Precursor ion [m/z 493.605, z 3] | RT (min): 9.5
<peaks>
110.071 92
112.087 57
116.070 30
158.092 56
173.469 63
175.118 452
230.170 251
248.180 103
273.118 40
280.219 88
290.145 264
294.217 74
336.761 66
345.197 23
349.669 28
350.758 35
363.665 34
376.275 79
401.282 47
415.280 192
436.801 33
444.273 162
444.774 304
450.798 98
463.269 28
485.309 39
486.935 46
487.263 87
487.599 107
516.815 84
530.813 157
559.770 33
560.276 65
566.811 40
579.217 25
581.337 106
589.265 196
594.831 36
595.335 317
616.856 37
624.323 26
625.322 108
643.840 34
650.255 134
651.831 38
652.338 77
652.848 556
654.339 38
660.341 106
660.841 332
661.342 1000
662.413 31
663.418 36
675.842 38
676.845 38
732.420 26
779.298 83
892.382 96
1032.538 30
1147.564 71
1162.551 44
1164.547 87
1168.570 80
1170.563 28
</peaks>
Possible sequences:
1. [+229.1629]-K[+229.1629]IEAC[+57.0215]EDR - secure
PTMs: a TMT 6/10/11-plex tag on the N-terminus, a TMT 6/10/11-plex tag on K1 and carbamidomethylation on C5
Elemental formula: C56[13C]8H109N15[15N]2O20S
Calculated mass: 1477.7965 Da
Share of listed intensity explained: 42%
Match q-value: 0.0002
From protein: Aspartokinase (CTHT_0067780, G0SGW2)
Position in protein: 208-215
Organism: Chaetomium thermophilum
Measured neutral mass: 1477.793 Da
Stretches of unproven order: none
Assigned peaks:
  112.087 immonium R-NH3
  158.092 y1-NH3
  175.118 y1
  230.170 cleaved tag
  273.118 y2-NH3
  290.145 y2
  294.217 b1++
  350.758 b2++
  415.280 b3++
  450.798 b4++
  487.599 prec-H2O+++
  530.813 b5++
  579.217 y4
  595.335 b6++
  643.840 b7-H2O++
  650.255 y5
  652.848 b7++
  779.298 y6
  892.382 y7

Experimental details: The specimen is from Thermochaetoides thermophila. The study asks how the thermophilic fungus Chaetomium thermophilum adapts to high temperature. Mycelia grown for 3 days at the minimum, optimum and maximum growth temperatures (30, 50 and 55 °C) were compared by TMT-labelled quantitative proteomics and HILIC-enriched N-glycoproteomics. Sample details: strain: CGMCC 3.17990; material: mycelium; medium: CCM medium; time: 3 days growth; temperature: 30, 50 and 55 °C mixed in one TMT set; fraction: 9. Proteins were digested with trypsin. These are HCD spectra acquired on Q Exactive Plus.